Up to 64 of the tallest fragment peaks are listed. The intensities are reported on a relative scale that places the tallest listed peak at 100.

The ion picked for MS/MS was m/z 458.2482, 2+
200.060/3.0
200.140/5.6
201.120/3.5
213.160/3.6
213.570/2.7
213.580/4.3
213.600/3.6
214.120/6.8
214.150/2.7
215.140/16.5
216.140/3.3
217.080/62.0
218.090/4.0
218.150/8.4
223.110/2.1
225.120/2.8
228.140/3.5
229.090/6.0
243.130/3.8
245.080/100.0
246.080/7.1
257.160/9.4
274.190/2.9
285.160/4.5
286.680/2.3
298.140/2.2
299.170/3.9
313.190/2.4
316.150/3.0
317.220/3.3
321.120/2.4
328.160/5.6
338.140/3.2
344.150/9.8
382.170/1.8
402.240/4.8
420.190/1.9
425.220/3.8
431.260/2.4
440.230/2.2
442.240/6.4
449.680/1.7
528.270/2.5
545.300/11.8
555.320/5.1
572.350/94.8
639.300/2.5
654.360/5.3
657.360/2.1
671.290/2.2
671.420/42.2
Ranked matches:
#1 DEVIGQVR: leaning
Ions assigned:
274.190  y2
402.240  y3
572.350  y5
286.680  y5++
671.420  y6
245.080  b2
344.150  b3
257.160  y2-NH3
442.240  y4-NH3
555.320  y5-NH3
217.080  a2
316.150  a3
213.160  internal VI
299.170  internal IGQ

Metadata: This one is from Rattus norvegicus. Proteins were subjected to digestion with trypsin. Which instrument? Q Exactive HF-X.